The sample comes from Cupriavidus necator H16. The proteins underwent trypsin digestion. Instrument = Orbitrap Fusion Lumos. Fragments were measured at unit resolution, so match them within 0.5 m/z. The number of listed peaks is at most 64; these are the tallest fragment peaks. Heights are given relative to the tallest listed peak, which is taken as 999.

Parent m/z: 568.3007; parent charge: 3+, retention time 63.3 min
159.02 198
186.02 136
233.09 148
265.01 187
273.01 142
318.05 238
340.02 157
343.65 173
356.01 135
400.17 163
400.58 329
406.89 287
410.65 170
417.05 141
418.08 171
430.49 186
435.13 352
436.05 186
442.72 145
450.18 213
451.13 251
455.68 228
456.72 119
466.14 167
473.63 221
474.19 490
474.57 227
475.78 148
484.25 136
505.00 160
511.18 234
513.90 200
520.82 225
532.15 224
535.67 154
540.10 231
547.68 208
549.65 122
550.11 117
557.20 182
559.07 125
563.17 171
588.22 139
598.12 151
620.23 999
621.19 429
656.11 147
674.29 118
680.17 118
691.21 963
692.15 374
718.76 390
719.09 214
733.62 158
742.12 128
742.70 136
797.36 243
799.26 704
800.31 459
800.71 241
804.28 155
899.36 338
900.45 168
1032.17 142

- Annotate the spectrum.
  y(3) +PYR 435.13, y(4) +Q 563.17, y(5) +G 620.23, y(6) +A 691.21, y(7) +I 804.28, b(5) 557.20, b(6)(2+) +E 343.65, b(8) +VN 899.36, b(8)(2+) 450.18, y(3)-H2O 417.05, y(3)-NH3 418.08, b(5)-NH3 540.10, y(6)-NH3 or b(13)-H2O(2+) 674.29, y(5) iso1 621.19, y(6) iso1 692.15, b(8) iso1 900.45

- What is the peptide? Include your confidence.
  * SNKQVEVNIAGQPYR | secure